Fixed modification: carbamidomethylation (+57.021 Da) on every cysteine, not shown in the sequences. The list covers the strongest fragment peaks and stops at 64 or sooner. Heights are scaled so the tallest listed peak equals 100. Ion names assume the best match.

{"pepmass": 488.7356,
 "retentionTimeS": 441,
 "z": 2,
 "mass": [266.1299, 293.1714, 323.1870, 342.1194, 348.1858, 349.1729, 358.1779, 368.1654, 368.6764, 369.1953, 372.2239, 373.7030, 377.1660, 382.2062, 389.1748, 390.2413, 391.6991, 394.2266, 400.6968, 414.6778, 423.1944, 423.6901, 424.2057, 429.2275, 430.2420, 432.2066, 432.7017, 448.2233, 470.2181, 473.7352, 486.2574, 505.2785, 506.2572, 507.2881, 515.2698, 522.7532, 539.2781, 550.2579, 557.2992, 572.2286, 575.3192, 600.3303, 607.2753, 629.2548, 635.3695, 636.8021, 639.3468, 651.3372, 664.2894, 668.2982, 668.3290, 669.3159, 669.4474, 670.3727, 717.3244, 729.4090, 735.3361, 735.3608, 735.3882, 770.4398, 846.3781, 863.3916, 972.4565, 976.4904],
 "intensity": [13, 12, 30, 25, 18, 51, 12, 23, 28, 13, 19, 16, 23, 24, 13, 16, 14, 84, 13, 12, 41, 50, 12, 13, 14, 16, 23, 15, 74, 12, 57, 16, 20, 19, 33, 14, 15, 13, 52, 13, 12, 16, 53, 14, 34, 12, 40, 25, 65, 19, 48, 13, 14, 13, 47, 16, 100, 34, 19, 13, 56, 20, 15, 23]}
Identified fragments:
342.12 y2
470.22 y3
607.28 y4
664.29 y5
735.34 y6
368.17 y6(2+)
863.39 y7
432.21 y7(2+)
635.37 b6
846.38 y7-17
423.69 y7-17(2+)
266.13 int AGH
323.19 int GHK
394.23 int AGHK
429.23 int HKY
Call: LQAGHKYC 99%
Molecular formula: C42H65N13O12S; Theoretical neutral mass: 975.4596 Da; Precursor mass error: -3.1 ppm; Bond coverage: 6 of 7; Precursor neutral mass: 975.457 Da; Termini: one end was not made by the enzyme

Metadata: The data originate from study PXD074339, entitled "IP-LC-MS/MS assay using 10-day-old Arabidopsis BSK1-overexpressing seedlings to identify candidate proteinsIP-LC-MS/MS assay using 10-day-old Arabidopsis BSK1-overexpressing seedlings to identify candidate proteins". This sample is of Arabidopsis thaliana origin. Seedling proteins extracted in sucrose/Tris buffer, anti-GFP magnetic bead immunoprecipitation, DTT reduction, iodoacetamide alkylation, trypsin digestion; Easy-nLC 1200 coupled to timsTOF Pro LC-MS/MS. Sample details: material: seedlings; time: 10 days; extract: anti-GFP immunoprecipitation. Enzyme: trypsin. Instrument = timsTOF Pro; fragmentation = CID.